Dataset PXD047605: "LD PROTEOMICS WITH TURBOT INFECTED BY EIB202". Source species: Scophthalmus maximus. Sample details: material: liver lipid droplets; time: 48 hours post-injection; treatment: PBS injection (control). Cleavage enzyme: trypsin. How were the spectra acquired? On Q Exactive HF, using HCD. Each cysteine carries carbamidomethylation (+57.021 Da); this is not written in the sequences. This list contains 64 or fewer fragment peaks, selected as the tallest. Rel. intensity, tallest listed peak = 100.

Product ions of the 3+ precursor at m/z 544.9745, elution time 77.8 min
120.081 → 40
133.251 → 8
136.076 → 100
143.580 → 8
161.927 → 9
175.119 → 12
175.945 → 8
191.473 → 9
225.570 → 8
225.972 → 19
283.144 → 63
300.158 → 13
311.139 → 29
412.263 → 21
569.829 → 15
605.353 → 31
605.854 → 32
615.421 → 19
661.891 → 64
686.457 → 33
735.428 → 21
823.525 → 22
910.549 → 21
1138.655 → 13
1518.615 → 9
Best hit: YFLADLSHAITLLR (confidence 0.99)
Molecular formula: C77H121N19O20; Calculated mass: 1631.9035 Da; Share of listed intensity explained: 88%; Bonds covered: 9 of 13; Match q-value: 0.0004
Assignments:
120.081 immonium F
136.076 immonium Y
175.119 y1
283.144 a2
300.158 int(LAD)
311.139 b2
412.263 y7^2
569.829 y10^2
605.353 y11^2
605.854 y11^2 isotope
615.421 y5
661.891 y12^2
686.457 y6
735.428 y13^2
823.525 y7
910.549 y8
1138.655 y10